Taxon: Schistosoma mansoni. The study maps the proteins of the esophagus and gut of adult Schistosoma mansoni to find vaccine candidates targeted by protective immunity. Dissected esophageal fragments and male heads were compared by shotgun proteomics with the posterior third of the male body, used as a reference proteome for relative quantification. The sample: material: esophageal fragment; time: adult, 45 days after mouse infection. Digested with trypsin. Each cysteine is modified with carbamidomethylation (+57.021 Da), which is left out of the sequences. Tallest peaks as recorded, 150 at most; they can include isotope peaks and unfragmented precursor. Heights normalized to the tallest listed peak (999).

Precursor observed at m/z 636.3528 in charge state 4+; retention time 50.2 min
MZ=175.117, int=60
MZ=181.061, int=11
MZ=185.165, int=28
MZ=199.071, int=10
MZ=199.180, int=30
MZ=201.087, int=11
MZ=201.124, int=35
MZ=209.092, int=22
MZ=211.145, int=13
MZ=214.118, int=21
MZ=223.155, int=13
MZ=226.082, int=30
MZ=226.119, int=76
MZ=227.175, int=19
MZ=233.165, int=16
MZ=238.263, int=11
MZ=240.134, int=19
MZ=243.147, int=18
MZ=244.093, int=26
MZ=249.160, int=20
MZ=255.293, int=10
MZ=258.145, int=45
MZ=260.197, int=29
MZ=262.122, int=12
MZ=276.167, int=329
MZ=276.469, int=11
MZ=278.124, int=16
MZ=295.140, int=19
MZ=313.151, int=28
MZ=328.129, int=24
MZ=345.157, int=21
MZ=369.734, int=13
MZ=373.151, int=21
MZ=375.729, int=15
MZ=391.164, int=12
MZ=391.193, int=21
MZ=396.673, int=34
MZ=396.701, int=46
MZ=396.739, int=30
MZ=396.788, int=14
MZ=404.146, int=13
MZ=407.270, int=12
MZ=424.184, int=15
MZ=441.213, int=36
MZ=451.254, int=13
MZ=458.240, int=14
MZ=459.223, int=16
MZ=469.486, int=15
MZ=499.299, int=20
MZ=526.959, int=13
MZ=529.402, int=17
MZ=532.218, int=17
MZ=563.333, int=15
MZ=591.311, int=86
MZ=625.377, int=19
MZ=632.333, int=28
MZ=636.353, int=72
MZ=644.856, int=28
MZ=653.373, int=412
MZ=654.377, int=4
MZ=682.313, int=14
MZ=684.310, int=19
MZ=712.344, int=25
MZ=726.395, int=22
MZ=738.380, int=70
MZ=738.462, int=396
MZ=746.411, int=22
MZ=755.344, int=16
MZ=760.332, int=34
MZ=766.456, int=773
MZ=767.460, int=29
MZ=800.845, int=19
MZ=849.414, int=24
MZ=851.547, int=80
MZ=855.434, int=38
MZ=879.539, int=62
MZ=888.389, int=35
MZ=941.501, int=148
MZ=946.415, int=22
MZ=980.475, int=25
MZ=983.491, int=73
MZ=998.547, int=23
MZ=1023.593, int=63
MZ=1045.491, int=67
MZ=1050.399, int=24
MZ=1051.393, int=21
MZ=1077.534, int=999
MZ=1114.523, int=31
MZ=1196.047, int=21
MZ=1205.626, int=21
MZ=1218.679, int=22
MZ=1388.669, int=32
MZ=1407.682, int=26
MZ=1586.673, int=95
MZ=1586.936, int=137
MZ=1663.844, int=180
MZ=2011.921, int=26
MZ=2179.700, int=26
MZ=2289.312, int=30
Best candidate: VRVSGPGLISGLSNKPNQFTVDTR
Estimated confidence: 90%
Close rivals: nothing close
Modified residues: none
Molecular formula: C110H184N34O35
Calculated monoisotopic mass: 2541.3663 Da
Precursor error: +6.2 ppm
Backbone bonds with an ion: 13 of 23
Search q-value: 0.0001
Observed mass: 2541.382 Da
Residues whose order the peaks leave open: V1-G5, P6-G7, S10-G11, L12-N14, N17-Q18, T20-V21
Assigned peaks: 175.117 -> y1 | 199.180 -> int. LI-CO | 201.124 -> int. IS | 227.175 -> int. LI | 240.134 -> int. ISG-H2O | 243.147 -> int. NK | 258.145 -> int. ISG | 276.167 -> y2 | 391.193 -> y3 | 499.299 -> b5 | 591.311 -> y5 | 625.377 -> a7 | 636.353 -> prec 4+ | 653.373 -> b7 | 654.377 -> b7 13C | 738.380 -> y6 | 738.462 -> a8 | 766.456 -> b8 | 767.460 -> b8 13C | 849.414 -> y7-NH3 | 851.547 -> a9 | 879.539 -> b9 | 980.475 -> y8 | 1023.593 -> b11 | 1077.534 -> y9 | 1205.626 -> y10 | 1663.844 -> y15